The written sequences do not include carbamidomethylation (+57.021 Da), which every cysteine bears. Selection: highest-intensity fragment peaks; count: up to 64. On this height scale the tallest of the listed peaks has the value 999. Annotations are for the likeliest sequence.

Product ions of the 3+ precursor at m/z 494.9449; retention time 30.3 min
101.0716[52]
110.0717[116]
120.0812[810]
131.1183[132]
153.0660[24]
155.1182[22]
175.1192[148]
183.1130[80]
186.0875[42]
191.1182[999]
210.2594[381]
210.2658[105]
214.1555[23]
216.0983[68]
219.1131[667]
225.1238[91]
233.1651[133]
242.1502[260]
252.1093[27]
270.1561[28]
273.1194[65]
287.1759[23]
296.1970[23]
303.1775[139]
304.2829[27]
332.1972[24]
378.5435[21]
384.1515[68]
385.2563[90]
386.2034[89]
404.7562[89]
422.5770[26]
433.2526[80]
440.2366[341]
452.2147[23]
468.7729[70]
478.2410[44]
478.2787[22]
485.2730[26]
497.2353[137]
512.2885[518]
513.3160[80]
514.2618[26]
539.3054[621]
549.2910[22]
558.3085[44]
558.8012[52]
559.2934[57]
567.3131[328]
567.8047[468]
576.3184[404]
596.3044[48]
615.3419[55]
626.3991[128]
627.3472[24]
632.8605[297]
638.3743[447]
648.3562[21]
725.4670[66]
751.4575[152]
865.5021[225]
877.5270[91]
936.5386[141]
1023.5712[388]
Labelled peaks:
y(1)+ +R	175.1192
y(2)+ +Q	303.1775
y(3)+ +H	440.2366
y(4)+ +V	539.3054
y(4)++	270.1561
y(5)+ +V	638.3743
y(6)+ +L	751.4575
y(7)+ +N	865.5021
y(7)++	433.2526
y(8)+ +A	936.5386
y(8)++	468.7729
y(9)+ +S	1023.5712
y(9)++	512.2885
y(10)++ +Q	576.3184
y(11)++ +I	632.8605
b(2)+ +AF	219.1131
b(3)+ +I	332.1972
y(10)-H2O++	567.3131
y(10)-NH3++	567.8047
a(2)+	191.1182
AN internal	186.0875
IQ-CO internal	214.1555
QS internal	216.0983
IQ internal	242.1502
SAN internal	273.1194
SANL internal	386.2034
imm. Q	101.0716
imm. H	110.0717
imm. F	120.0812
Match: AFIQSANLVVHQR [99%]
PTMs: none | Calculated monoisotopic mass: 1481.8103 Da | Precursor mass error: +1.7 ppm | Bond coverage: 11 of 12 | From protein: Zinc finger protein 35 (ZNF35, P13682) | Position in protein: 258-270 | Order not shown by the fragments: A1-F2

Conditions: Sample: Homo sapiens. Recorded for this sample: strain: U2OS; material: cells; extract: SUMO-modified peptides enriched; method: Q Exactive HF, fractionated; fraction: fraction 6. The proteins were cleaved with trypsin. Fragmentation type: HCD.